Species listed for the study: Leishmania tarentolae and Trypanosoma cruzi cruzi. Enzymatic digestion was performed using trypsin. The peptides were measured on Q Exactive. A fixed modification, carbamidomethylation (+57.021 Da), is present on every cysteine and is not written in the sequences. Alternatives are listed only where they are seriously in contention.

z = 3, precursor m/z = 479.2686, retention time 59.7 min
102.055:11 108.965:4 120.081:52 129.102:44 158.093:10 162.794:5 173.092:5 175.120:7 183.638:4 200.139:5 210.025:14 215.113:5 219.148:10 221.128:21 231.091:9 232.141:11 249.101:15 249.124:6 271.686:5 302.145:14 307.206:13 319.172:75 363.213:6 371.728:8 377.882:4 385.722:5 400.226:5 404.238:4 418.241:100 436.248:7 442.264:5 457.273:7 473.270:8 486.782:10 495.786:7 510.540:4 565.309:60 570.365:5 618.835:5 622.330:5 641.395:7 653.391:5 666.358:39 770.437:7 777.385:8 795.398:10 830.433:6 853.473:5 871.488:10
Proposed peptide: AKKELAETFVSGR
Confidence in the match: very high, 98%
Other candidates: n/a
Formula: C63H106N18O20; Precursor mass error: +0.6 ppm; Bonds covered: 10 of 12; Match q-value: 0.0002; Measured neutral mass: 1434.784 Da; Order taken from the database: A1-K2, K3-E4
Peak identities:
102.055 11 imm(E)
108.965 4 none
120.081 52 imm(F)
129.102 44 none
158.093 10 y1-17
162.794 5 none
173.092 5 none
175.120 7 y1
183.638 4 none
200.139 5 b2
210.025 14 none
215.113 5 y2-17
219.148 10 none
221.128 21 int. TF-28
231.091 9 none
232.141 11 y2
249.101 15 none
249.124 6 int. TF
271.686 5 none
302.145 14 y3-17
307.206 13 none
319.172 75 y3
363.213 6 none
371.728 8 none
377.882 4 none
385.722 5 b7^2
400.226 5 y4-18
404.238 4 none
418.241 100 y4
436.248 7 b8^2
442.264 5 int. KELA
457.273 7 b4
473.270 8 precursor-18^3
486.782 10 none
495.786 7 none
510.540 4 none
565.309 60 y5
570.365 5 b5
618.835 5 y11^2
622.330 5 b12-18^2
641.395 7 b6
653.391 5 none
666.358 39 y6
770.437 7 b7
777.385 8 y7-18
795.398 10 y7
830.433 6 none
853.473 5 b8-18
871.488 10 b8